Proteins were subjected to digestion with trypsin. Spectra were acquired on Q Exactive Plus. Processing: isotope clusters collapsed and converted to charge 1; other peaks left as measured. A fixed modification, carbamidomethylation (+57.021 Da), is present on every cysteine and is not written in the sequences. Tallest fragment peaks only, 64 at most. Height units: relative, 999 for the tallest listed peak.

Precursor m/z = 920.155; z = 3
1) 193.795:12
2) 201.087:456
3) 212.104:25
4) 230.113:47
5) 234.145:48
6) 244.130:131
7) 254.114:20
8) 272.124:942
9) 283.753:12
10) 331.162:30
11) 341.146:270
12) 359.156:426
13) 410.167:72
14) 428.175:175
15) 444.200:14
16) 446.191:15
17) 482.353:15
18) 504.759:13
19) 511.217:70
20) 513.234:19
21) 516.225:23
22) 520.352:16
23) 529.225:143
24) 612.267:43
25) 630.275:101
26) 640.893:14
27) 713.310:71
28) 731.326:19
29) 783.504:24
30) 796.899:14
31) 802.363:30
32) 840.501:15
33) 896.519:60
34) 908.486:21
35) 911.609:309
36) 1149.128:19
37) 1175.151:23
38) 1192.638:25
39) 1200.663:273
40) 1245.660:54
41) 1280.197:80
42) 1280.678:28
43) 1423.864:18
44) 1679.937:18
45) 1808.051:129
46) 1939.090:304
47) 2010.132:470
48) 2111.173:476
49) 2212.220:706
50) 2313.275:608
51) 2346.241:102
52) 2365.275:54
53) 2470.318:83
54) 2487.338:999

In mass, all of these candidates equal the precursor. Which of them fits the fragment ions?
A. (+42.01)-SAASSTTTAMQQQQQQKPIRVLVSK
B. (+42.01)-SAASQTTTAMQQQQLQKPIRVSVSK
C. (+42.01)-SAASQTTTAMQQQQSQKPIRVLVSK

A; (+42.01)-SAASSTTTAMQQQQQQKPIRVLVSK.

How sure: 99%
Labelled peaks:
| m/z | ion |
|---|---|
| 201.09 | b2 |
| 212.10 | int(AAS-H2O) |
| 230.11 | int(AAS) |
| 234.15 | y2 |
| 244.13 | a3 |
| 254.11 | b3-H2O |
| 272.12 | b3 |
| 331.16 | a4 |
| 341.15 | b4-H2O |
| 359.16 | b4 |
| 428.18 | b5-H2O |
| 446.19 | b5 |
| 516.23 | int(MQQQ) |
| 520.35 | y9(2+) |
| 529.23 | b6-H2O |
| 630.28 | b7-H2O |
| 731.33 | b8-H2O |
| 802.36 | b9-H2O |
| 840.50 | y14(2+) |
| 911.61 | y8 |
| 1200.66 | y21(2+) |
| 1423.86 | y12 |
| 1808.05 | y15 |
| 1939.09 | y16 |
| 2010.13 | y17 |
| 2111.17 | y18 |
| 2212.22 | y19 |
| 2313.28 | y20 |
| 2470.32 | y22-NH3 |
| 2487.34 | y22 |